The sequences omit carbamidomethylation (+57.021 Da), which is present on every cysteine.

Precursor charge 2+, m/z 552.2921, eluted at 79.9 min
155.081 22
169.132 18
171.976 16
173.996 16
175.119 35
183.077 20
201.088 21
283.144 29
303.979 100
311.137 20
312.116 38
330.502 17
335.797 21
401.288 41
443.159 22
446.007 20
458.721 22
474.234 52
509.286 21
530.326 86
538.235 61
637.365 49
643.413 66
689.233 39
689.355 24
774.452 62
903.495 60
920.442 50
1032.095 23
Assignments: 175.119 (y1), 183.077 (b2-H2O), 201.088 (b2), 312.116 (b3-H2O), 401.288 (y3), 443.159 (b4-H2O), 530.326 (y4), 643.413 (y5), 774.452 (y6), 903.495 (y7)
Candidate: EAEMLEILR
Confidence in the match: high
Modifications: none | Elemental formula: C47H82N12O16S | Monoisotopic mass: 1102.5692 Da | Precursor mass error: +0.4 ppm | Intensity explained: 42% | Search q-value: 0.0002 | Protein: Oxygen-dependent coproporphyrinogen-III oxidase, mitochondrial (cpox, Q05AK3) | Protein's organism: Danio rerio | Neutral mass: 1102.570 Da | Stretches of unproven order: E1-A2

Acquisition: The sample is from Danio rerio. Sample details: material: photoreceptor outer segments (retina); genotype: bbs1 knockout; time: adult, 5 months; extract: sucrose gradient enriched outer segments. The digestion used trypsin. Fragment spectra were generated by HCD and measured on Q Exactive HF.